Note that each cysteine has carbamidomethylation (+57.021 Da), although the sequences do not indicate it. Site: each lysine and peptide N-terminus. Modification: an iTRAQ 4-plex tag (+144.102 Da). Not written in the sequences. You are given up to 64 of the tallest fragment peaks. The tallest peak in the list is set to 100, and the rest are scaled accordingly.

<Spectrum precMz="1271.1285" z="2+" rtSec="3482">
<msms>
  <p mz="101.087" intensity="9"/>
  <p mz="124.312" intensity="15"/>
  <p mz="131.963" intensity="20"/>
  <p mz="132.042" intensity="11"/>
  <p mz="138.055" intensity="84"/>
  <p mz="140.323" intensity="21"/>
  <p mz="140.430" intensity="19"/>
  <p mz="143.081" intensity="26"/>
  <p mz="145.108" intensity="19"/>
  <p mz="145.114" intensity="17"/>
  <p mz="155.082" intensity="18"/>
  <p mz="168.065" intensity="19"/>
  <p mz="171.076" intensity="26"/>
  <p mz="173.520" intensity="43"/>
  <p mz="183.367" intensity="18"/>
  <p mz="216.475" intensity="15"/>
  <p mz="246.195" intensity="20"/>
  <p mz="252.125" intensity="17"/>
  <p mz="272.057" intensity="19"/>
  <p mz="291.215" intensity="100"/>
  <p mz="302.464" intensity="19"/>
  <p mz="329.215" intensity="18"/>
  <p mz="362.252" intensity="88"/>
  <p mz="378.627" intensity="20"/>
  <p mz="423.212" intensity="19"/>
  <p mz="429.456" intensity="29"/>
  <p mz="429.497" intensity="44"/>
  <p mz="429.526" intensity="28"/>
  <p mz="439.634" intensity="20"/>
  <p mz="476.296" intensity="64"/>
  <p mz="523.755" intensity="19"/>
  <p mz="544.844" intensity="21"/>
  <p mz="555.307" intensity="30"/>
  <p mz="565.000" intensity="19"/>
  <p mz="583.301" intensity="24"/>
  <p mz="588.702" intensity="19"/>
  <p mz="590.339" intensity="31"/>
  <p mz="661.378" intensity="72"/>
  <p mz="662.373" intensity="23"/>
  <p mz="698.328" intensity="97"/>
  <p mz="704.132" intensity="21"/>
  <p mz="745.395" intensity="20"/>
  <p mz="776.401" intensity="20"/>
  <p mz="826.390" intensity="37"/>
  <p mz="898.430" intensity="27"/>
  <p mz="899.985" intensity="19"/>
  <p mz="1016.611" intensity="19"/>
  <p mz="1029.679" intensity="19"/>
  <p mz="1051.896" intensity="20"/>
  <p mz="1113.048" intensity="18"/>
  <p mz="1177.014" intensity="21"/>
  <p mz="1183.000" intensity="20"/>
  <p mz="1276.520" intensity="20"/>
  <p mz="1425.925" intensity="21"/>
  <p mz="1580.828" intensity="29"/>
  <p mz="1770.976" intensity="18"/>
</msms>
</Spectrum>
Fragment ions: 291.215: y1 +K; 362.252: y2 +A; 476.296: y3 +N; 590.339: y4 +N; 661.378: y5 +A; 776.401: y6 +D; 583.301: b3 +QFY; 698.328: b4 +D; 826.390: b5 +Q; 555.307: a3; 145.108: whole tag
Likeliest peptide: QFYDQALQQAVVDDDANNAK (prob. 90%)
Chemical formula: C104[13C]6H169N29[15N]2O38; Theoretical neutral mass: 2540.2387 Da; Intensity explained: 37%; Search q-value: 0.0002; Measured neutral mass: 2540.242 Da; Order not fixed by the main ion series: Q1-Y3, A6-D14

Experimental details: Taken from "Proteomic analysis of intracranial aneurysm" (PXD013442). This one is from Homo sapiens. Sample details: material: brain vessel tissue; groups in itraq mix: control and three intracranial aneurysm subgroups (pooled). The protease here was trypsin. Spectra from LTQ Orbitrap, fragmentation method HCD.